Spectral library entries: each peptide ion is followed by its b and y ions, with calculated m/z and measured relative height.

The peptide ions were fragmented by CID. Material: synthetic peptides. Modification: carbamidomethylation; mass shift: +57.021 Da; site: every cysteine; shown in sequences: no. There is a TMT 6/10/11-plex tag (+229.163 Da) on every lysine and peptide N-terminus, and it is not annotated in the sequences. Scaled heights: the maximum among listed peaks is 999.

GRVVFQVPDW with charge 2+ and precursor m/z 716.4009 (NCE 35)
320.124 / 30 (y2); 417.177 / 140 (y3); 458.782 / 160 (b6²⁺); 508.316 / 170 (b7²⁺); 516.245 / 20 (y4); 556.843 / 30 (b8²⁺); 614.356 / 999 (b9²⁺); 641.430 / 20 (b4); 788.498 / 20 (b5); 916.557 / 80 (b6)
1015.625 / 290 (b7)

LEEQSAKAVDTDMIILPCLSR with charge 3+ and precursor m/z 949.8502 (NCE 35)
343.254 / 30 (b1); 472.297 / 70 (b2); 535.266 / 10 (y4); 601.339 / 60 (b3); 609.323 / 10 (y10²⁺); 622.866 / 120 (b7²⁺); 632.318 / 220 (y5); 658.385 / 140 (b8²⁺); 659.846 / 10 (y11²⁺); 707.919 / 180 (b9²⁺)
717.360 / 30 (y12²⁺); 729.398 / 60 (b4); 745.403 / 150 (y6); 765.432 / 999 (b10²⁺); 766.894 / 140 (y13²⁺); 802.413 / 30 (y14²⁺); 815.956 / 100 (b11²⁺); 816.430 / 70 (b5); 858.487 / 150 (y7); 873.470 / 719 (b12²⁺)
887.467 / 60 (b6); 938.990 / 100 (b13²⁺); 971.571 / 90 (y8); 981.042 / 60 (y15²⁺); 995.532 / 380 (b14²⁺); 1016.560 / 50 (y16²⁺); 1052.074 / 320 (b15²⁺); 1060.076 / 30 (y17²⁺); 1102.611 / 260 (y9); 1108.616 / 260 (b16²⁺)
1124.106 / 40 (y18²⁺); 1157.142 / 10 (b17²⁺); 1188.627 / 90 (y19²⁺); 1217.638 / 60 (y10); 1237.158 / 50 (b18²⁺); 1244.725 / 50 (b7); 1253.148 / 120 (y20²⁺); 1293.700 / 10 (b19²⁺); 1315.762 / 20 (b8); 1318.686 / 310 (y11)
1337.216 / 130 (b20²⁺); 1433.713 / 90 (y12); 1532.781 / 40 (y13); 1603.818 / 30 (y14)

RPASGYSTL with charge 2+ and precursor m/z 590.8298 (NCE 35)
233.150 / 160 (y2); 320.182 / 50 (y3); 321.200 / 40 (b4²⁺); 349.711 / 90 (b5²⁺); 386.271 / 210 (b1); 431.243 / 270 (b6²⁺); 474.759 / 569 (b7²⁺); 483.245 / 140 (y4); 525.282 / 999 (b8²⁺); 540.266 / 50 (y5)
554.361 / 60 (b3); 627.298 / 20 (y6); 641.393 / 20 (b4); 698.415 / 80 (b5); 795.388 / 250 (y8); 861.478 / 300 (b6); 948.510 / 290 (b7); 1049.558 / 110 (b8)

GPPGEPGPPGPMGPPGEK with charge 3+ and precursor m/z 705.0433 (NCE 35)
287.192 / 10 (b1); 330.200 / 20 (y4²⁺); 376.276 / 30 (y1); 378.726 / 170 (y5²⁺); 407.237 / 80 (y6²⁺); 505.318 / 10 (y2); 521.284 / 130 (y8²⁺); 538.319 / 40 (b4); 562.340 / 20 (y3); 598.321 / 50 (y10²⁺)
646.847 / 350 (y11²⁺); 659.393 / 60 (y4); 667.361 / 599 (b5); 723.884 / 999 (y13²⁺); 756.445 / 230 (y5); 788.406 / 10 (y14²⁺); 813.467 / 90 (y6); 821.435 / 160 (b7); 918.488 / 30 (b8); 1041.560 / 70 (y8)
1072.562 / 60 (b10); 1098.582 / 10 (y9); 1195.634 / 20 (y10); 1292.687 / 10 (y11); 1300.656 / 20 (b12); 1357.677 / 40 (b13)

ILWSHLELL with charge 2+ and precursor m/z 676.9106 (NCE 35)
356.205 / 10 (y6²⁺); 433.758 / 160 (b5²⁺); 456.338 / 10 (b2); 487.313 / 10 (y4); 490.300 / 140 (b6²⁺); 554.821 / 999 (b7²⁺); 611.363 / 769 (b8²⁺); 624.372 / 10 (y5); 642.418 / 20 (b3); 711.404 / 20 (y6)
729.450 / 40 (b4); 866.509 / 50 (b5); 979.593 / 40 (b6)